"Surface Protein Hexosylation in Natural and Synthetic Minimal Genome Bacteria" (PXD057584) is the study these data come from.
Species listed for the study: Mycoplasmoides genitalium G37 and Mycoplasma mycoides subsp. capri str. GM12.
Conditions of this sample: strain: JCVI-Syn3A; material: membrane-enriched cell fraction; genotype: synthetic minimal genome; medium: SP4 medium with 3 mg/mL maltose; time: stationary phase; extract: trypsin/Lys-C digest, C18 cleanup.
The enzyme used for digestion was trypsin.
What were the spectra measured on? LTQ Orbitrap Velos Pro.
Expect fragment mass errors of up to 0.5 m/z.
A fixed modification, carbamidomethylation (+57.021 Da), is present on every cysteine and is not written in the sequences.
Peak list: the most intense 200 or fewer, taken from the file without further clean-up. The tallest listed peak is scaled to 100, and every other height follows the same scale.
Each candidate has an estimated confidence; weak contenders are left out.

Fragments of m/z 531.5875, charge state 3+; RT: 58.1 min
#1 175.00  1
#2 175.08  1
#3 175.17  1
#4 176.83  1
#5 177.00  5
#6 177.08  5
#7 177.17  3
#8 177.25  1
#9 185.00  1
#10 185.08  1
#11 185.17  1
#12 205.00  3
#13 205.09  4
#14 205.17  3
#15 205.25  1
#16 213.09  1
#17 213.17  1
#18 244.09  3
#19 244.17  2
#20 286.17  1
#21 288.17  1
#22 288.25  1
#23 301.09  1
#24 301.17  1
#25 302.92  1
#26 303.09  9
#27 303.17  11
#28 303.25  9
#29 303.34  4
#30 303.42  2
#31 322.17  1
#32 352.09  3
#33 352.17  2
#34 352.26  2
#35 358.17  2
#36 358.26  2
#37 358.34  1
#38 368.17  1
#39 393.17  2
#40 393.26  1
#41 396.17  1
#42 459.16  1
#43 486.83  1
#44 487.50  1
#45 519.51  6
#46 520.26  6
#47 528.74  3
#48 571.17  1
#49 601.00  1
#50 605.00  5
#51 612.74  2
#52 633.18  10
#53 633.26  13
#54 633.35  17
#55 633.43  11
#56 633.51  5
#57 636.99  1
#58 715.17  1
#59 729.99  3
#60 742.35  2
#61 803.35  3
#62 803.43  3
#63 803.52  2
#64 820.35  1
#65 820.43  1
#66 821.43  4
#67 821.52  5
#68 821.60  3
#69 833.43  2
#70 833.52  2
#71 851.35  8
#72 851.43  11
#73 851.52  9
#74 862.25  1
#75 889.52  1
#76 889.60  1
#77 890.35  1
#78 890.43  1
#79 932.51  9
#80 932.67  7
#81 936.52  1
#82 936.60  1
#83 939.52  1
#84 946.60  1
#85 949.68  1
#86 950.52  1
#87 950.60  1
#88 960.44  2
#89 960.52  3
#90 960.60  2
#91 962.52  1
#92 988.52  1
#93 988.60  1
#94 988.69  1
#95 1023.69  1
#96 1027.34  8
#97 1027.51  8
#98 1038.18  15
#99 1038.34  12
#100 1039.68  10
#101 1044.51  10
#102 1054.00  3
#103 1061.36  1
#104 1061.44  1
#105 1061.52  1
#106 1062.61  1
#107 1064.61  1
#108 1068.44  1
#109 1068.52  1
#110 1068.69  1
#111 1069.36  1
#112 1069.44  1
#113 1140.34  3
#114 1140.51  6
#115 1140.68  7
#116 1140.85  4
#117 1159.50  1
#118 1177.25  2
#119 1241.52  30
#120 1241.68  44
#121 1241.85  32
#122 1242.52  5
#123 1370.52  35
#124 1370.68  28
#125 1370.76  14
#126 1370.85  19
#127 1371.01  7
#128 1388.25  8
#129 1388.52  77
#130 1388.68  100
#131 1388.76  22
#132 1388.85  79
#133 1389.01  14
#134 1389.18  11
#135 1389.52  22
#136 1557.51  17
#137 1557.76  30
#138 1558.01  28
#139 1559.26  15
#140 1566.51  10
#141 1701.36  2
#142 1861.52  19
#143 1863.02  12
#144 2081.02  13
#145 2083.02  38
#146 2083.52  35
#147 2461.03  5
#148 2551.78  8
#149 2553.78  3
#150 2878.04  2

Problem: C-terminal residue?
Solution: Arginine, written R.

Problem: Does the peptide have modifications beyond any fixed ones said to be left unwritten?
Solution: Yes; oxidation on M3.

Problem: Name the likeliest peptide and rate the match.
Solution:
1. GFM(ox)TTVHAVTNDQR 90%

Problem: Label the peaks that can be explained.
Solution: 1388.68 [y12+], 1241.68 [y11+], 1370.68 [y12-H2O+], 633.35 [y5+], 303.17 [y2+], 1039.68 [y9+], 1140.68 [y10+], 520.26 [y9++], 177.08 [a2+], 205.09 [b2+], 960.52 [b9+], 352.09 [b3+], 803.43 [y7+]

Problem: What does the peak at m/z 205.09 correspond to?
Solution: At m/z 205.09 the ion is b2+, which denotes the first 2 residues (GF), charge 1+.

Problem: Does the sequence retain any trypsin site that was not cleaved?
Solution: No, none.

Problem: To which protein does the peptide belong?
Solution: Glyceraldehyde-3-phosphate dehydrogenase (gap, A0AAE2EJ88, Mycoplasma mycoides), residues 172 to 185.